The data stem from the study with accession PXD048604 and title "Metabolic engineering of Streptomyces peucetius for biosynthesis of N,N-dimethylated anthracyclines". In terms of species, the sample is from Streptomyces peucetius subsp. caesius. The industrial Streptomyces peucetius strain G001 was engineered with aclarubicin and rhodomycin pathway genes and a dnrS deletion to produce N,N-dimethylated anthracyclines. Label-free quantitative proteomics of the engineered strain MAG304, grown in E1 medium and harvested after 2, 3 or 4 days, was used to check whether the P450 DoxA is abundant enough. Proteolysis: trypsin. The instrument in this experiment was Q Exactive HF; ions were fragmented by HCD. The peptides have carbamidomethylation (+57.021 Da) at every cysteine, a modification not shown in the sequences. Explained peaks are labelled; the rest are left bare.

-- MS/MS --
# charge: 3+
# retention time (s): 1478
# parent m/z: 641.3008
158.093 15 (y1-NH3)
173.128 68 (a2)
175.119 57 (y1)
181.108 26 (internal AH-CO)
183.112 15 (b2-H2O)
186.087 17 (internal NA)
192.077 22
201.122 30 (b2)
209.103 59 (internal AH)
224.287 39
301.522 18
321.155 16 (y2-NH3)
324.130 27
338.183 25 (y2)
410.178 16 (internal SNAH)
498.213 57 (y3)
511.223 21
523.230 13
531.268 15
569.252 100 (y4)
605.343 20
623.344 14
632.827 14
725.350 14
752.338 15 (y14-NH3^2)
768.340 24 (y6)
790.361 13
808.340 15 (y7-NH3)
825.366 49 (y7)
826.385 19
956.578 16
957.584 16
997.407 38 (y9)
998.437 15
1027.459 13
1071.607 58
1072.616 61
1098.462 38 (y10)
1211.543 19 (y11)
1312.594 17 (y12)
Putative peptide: VTSNAHTLTGDGQAACYR (0.99)
Modifications: only the fixed ones
Chemical formula: C78H124N26O29S
Calculated mass: 1920.8748 Da
Cleavages seen: 11 of 17
Species: Streptomyces peucetius
Precursor neutral mass: 1920.881 Da